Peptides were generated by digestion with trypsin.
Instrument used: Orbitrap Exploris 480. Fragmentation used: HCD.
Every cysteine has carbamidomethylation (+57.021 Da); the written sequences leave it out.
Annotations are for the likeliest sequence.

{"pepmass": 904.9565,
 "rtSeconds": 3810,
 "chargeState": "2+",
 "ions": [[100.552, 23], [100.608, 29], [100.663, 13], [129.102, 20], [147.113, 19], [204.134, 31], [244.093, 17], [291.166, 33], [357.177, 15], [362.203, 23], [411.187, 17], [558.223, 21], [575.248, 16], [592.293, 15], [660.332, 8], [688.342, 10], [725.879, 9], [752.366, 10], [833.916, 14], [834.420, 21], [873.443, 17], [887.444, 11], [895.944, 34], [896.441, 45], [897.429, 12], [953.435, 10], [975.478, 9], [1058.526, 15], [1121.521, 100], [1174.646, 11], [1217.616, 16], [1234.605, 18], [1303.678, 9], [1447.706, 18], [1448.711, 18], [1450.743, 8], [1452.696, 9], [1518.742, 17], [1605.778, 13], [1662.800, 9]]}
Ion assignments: 147.113 = y1 +K, 204.134 = y2 +G, 291.166 = y3 +S, 362.203 = y4 +A, 592.293 = y6 +TE, 834.420 = y8 +LE, 1174.646 = y11 +ALR, 1303.678 = y12 +E, 1450.743 = y13 +F, 725.879 = y13 2+, 833.916 = y15 2+ +SE, 1217.616 = b11, 1447.706 = b13 +TE, 1518.742 = b14 +A, 1605.778 = b15 +S, 1662.800 = b16 +G, 129.102 = y1-H2O, 895.944 = precursor-H2O 2+, 896.441 = precursor-NH3 2+, 1448.711 = b13 13C
Sequence: AASEFEALRLETEASGK
Match confidence: confident, 99%
Modifications: none; Elemental formula: C77H125N21O29; Theoretical neutral mass: 1807.8952 Da; Matched intensity: 50%; Bonds covered: 10 of 16; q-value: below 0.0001; Observed mass: 1807.898 Da; Residues the ladder does not order: S3-E4, A7-R9, L10-E11, T12-E13
Probably mixed in: QDIAM[Oxidation]LPAGNDYSQAAK/2 at m/z 904.93, with 244.093 = b2, 357.177 = b3, 575.248 = b5, 953.435 = y9, 1121.521 = y11, 1234.605 = y12